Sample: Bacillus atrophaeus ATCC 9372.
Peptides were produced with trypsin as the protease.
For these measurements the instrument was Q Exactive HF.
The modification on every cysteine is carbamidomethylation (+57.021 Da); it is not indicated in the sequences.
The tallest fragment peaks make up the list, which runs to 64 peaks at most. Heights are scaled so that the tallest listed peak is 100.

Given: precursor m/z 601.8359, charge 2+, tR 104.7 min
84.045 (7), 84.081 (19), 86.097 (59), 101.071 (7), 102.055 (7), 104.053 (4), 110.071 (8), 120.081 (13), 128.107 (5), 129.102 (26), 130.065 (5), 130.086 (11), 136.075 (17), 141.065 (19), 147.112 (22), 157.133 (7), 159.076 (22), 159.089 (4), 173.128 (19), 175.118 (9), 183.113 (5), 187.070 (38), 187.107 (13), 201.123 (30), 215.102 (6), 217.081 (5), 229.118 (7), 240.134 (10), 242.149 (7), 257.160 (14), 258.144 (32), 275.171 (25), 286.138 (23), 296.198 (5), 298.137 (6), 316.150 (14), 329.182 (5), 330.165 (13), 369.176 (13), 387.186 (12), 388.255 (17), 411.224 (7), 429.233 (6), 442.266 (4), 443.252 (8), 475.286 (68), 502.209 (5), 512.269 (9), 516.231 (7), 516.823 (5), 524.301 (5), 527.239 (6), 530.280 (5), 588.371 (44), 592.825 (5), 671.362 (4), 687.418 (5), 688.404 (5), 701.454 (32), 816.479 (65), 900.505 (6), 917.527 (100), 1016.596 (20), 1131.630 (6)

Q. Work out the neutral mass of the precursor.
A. The value is 1201.657 Da, the product of (m/z − 1.00728) and 2.

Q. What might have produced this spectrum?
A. ADVTDLLSLQK
Certainty: very high

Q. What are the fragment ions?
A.
147.11: y1
275.17: y2
388.26: y3
475.29: y4
588.37: y5
701.45: y6
816.48: y7
917.53: y8
1016.60: y9
1131.63: y10
187.07: b2
286.14: b3
387.19: b4
502.21: b5
129.10: y1-H2O
130.09: y1-NH3
257.16: y2-H2O
900.51: y8-NH3
369.18: b4-H2O
159.08: a2
258.14: a3
592.83: precursor-H2O++
173.13: int VT-CO
183.11: int VT-H2O
187.11: int DV-CO
201.12: int VT
215.10: int DV
217.08: int TD
229.12: int DL
242.15: int LQ
298.14: int DVT-H2O
316.15: int DVT
329.18: int SLQ
330.17: int TDL
429.23: int VTDL
442.27: int LSLQ
443.25: int TDLL
84.05: imm(Q-NH3)
84.08: imm(K-NH3)
86.10: imm(L/I)
101.07: imm(Q)